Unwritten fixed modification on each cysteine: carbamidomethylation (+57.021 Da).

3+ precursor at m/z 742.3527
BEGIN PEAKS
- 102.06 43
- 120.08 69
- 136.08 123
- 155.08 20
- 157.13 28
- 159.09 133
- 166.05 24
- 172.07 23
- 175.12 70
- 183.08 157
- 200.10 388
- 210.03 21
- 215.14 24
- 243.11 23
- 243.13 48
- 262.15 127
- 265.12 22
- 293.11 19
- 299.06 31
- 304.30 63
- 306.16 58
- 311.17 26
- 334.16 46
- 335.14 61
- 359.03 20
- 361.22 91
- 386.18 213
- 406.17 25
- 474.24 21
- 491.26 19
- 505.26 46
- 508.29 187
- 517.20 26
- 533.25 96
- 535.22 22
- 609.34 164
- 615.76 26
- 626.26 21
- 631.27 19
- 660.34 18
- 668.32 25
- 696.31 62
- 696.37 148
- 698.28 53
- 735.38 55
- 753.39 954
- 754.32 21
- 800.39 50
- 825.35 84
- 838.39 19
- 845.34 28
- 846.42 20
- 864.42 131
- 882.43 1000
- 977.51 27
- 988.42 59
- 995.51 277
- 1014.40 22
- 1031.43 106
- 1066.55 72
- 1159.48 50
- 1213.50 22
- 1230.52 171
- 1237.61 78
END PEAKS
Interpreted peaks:
175.12	y1
262.15	y2
361.22	y3
508.29	y4
609.34	y5
696.37	y6
753.39	y7
882.43	y8
995.51	y9
1066.55	y10
1237.61	y12
200.10	b2
386.18	b3
533.25	b4
696.31	b5
825.35	b6
988.42	b7
1159.48	b9
1230.52	b10
491.26	y4-NH3
735.38	y7-H2O
864.42	y8-H2O
977.51	y9-H2O
838.39	y15-NH3 2+
183.08	b2-NH3
1213.50	b10-NH3
505.26	a4
668.32	a5
172.07	int GN
215.14	int LE-CO
243.11	int GNA
243.13	int LE
265.12	int YE-CO
293.11	int YE
306.16	int WF-CO
334.16	int WF
335.14	int YGN
406.17	int YGNA
626.26	int WFYE
102.06	imm. E
120.08	imm. F
136.08	imm. Y
159.09	imm. W
Peptide: AQWFYEYGNALEGSTFVSR (confidence 99%)
PTMs: none | Molecular formula: C103H141N25O31 | Error: +6.2 ppm | Bonds covered: 16 of 18 | Stretches of unproven order: A1-Q2, G8-N9

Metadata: The sample was obtained from Homo sapiens. Conditions of this sample: strain: U2OS; material: cells; method: Q Exactive HF; fraction: F5. Digestion protease: trypsin. For these spectra the fragmentation method was HCD.